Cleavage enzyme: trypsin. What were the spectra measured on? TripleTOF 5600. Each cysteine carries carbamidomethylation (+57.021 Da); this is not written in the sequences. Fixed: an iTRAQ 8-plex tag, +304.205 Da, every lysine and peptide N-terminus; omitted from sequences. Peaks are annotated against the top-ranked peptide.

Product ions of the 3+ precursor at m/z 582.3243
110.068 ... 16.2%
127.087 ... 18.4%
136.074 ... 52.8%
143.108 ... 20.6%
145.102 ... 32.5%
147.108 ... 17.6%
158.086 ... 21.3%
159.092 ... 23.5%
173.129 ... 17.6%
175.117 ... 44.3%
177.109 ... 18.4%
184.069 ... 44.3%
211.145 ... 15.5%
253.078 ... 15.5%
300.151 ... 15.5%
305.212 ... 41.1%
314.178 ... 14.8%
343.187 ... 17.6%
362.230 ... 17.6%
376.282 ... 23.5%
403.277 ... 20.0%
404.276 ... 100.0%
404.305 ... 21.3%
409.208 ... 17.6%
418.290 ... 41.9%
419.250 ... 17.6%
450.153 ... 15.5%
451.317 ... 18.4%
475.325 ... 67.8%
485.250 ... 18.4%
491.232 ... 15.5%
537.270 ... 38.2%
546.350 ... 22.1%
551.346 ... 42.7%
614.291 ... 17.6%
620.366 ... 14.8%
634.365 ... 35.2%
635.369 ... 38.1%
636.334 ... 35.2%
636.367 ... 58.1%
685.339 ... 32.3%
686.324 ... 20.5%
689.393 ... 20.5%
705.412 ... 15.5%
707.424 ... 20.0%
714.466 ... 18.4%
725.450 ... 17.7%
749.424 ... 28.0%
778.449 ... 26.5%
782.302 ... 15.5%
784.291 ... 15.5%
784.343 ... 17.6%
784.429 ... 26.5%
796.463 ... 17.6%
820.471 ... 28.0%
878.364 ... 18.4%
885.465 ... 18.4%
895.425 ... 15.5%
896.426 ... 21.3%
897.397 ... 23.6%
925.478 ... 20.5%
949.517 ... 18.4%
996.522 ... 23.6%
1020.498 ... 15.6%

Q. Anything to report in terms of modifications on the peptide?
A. No modifications to list.

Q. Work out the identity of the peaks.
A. 175.12 (y1 +R) | 537.27 (y4 +QSF) | 636.33 (y5 +V) | 749.42 (y6 +L) | 820.47 (y7 +A) | 949.52 (y8 +E) | 404.28 (b1 +V) | 551.35 (b2 +F) | 796.46 (b5 +SSA) | 925.48 (b6 +E) | 996.52 (b7 +A) | 620.37 (b3-H2O) | 778.45 (b5-H2O) | 376.28 (a1) | 305.21 (cleaved tag)

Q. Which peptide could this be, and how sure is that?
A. VFSSAEALVQSFR
Conf.: almost certain

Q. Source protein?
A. Ubiquitin-protein ligase E3A (UBE3A, A0ABI7XAC8), residues 201 to 213.

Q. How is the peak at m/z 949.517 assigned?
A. The peak at m/z 949.517 comes from y8, that is, the last 8 residues (EALVQSFR), charge 1+.

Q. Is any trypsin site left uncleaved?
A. Missed sites: 0.

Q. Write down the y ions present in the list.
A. y1, y4, y5, y6, y7 and y8.